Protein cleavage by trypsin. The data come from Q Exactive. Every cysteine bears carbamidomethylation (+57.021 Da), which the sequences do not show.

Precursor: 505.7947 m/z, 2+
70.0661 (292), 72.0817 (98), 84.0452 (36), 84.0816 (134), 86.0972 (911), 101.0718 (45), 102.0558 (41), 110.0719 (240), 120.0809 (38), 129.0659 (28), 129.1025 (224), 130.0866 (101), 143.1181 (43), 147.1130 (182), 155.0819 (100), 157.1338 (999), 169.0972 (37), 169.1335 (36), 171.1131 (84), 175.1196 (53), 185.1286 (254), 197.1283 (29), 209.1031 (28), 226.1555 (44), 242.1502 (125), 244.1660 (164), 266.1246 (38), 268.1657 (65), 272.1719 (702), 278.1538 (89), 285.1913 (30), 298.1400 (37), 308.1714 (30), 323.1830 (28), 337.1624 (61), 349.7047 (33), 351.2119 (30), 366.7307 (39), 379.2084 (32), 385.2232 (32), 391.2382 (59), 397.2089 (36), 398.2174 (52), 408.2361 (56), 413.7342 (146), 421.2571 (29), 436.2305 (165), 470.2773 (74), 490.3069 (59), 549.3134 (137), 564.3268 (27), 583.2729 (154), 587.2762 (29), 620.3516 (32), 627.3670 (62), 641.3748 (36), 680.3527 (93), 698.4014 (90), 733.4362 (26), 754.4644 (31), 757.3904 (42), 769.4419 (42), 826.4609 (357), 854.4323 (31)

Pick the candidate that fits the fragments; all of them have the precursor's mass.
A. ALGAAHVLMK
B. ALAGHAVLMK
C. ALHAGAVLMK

Answer: A
Matches (b and y ions) = 16 for A, 12 for B and 10 for C.

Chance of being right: 99%
What each peak is: 72.0817 -> imm V | 84.0816 -> imm K-NH3 | 86.0972 -> imm L/I | 101.0718 -> internal GA-CO | 110.0719 -> imm H | 129.0659 -> internal GA | 129.1025 -> y1-H2O | 130.0866 -> y1-NH3 | 143.1181 -> internal LG-CO | 147.1130 -> y1 | 157.1338 -> a2 | 171.1131 -> internal LG | 185.1286 -> b2 | 209.1031 -> internal AH | 242.1502 -> b3 | 278.1538 -> y2 | 308.1714 -> internal AHV | 337.1624 -> internal GAAH | 349.7047 -> y6(2+) | 379.2084 -> internal AAHV | 385.2232 -> y7(2+) | 391.2382 -> y3 | 413.7342 -> y8(2+) | 421.2571 -> internal AHVL | 470.2773 -> y9(2+) | 490.3069 -> y4 | 620.3516 -> b7 | 627.3670 -> y5 | 698.4014 -> y6 | 733.4362 -> b8 | 769.4419 -> y7 | 826.4609 -> y8